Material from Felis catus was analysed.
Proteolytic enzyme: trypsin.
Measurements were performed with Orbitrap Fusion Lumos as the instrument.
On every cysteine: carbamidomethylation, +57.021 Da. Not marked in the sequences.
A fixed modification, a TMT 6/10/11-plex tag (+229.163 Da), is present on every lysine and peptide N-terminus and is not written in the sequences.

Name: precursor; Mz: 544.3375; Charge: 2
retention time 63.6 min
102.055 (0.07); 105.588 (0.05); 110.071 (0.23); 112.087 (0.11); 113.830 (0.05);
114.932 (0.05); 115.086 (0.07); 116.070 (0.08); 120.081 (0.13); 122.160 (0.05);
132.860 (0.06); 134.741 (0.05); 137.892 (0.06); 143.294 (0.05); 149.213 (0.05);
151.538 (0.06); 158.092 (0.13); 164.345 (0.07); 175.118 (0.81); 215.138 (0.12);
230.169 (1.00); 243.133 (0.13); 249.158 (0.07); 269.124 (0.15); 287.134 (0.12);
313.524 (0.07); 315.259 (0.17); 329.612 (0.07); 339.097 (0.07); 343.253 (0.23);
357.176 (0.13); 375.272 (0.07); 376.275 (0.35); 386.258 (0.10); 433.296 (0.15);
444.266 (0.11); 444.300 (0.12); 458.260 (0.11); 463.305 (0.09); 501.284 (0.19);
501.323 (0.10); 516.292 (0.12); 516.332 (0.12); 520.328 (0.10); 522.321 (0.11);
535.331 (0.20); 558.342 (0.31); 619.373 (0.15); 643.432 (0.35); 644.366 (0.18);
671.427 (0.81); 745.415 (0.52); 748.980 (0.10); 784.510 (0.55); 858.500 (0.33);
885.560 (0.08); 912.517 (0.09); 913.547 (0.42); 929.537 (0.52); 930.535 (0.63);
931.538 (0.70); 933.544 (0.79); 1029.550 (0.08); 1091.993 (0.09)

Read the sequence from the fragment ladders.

Precursor neutral mass is 1086.660 Da (m/z 544.3375, charge state 2+).

y series read C-terminus first; origin at water plus a proton (19.018):
y1 175.118: +156.100 = R
y 644.366: +469.248 = a gap of unknown composition
y 745.415: +101.049 = T
Gap between the last y ion and the whole peptide (MH+): 342.25 = L/I with the terminal +229.16

Reading from the N-terminal end, the b series starts at a proton (1.007):
b1 343.253: +342.246 = L/I with the terminal +229.16
b2 444.300: +101.047 = T
b3 501.323: +57.023 = G
b4 558.342: +57.019 = G
b5 671.427: +113.085 = L/I
b6 784.510: +113.083 = L/I
b7 913.547: +129.037 = E
MH+ minus water minus the last b ion: 156.11 = R

Record: peptide LTGGLLER, matched; mass 1086.660 Da, calculated. Note that the steps do not separate L from I.

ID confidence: secure, 99%
Peaks accounted for: {"102.055": "immonium E", "112.087": "immonium R-NH3", "158.092": "y1-NH3", "175.118": "y1", "230.169": "whole tag", "287.134": "y2-NH3", "315.259": "a1", "343.253": "b1", "444.300": "b2", "501.323": "b3", "535.331": "precursor-H2O++", "558.342": "b4", "643.432": "a5", "644.366": "y6", "671.427": "b5", "745.415": "y7", "784.510": "b6", "885.560": "a7", "913.547": "b7"}